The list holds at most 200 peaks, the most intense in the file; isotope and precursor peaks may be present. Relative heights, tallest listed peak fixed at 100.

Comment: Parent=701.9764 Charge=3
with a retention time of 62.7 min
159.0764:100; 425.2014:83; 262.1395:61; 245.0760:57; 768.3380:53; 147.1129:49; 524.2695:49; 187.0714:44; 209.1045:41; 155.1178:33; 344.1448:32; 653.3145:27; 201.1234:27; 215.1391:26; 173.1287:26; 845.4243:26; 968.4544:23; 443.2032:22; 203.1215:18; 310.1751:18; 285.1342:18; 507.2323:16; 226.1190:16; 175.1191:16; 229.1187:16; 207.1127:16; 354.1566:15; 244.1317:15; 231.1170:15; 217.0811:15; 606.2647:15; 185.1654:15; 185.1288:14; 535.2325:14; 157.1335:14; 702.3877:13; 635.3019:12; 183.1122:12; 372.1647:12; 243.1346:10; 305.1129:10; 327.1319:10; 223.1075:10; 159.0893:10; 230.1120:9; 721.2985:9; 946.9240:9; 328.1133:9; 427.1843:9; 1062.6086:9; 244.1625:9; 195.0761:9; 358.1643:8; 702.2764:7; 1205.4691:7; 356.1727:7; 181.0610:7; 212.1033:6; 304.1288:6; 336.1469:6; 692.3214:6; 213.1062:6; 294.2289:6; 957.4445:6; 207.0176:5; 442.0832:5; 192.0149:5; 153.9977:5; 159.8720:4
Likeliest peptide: DAYSFHASQESLDEVYDK
Assignment confidence: secure, 99%
Modifications: none | Formula: C92H130N22O35 | Theoretical neutral mass: 2102.9069 Da | Bond coverage: 9 of 17 | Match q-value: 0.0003 | Neutral mass: 2102.907 Da | Order taken from the database: D1-A2, Y3-H6, A7-E10, S11-L12
Explained peaks: y1 = 147.11, a2 = 159.08, int(SL-CO) = 173.13, int(SL-H2O) = 183.11, b2 = 187.07, int(SL) = 201.12, int(HA) = 209.10, int(ES) = 217.08, int(LD) = 229.12, y2-H2O = 244.13, int(DE) = 245.08, y2 = 262.14, int(FH) = 285.13, int(DEV) = 344.14, int(SFH-H2O) = 354.16, int(FHA) = 356.17, int(SFH) = 372.16, y3 = 425.20, int(SFHA) = 443.20, y4 = 524.27, int(YSFH) = 535.23, y5-H2O = 635.30, y5 = 653.31, y12 2+ = 692.32, b6 = 721.30, y6 = 768.34, y8 = 968.45, b11-H2O = 1205.47

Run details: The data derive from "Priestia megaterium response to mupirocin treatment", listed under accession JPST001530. Sample from Priestia megaterium NBRC 15308 = ATCC 14581. Proteolysis: trypsin. Spectrometer: Q Exactive.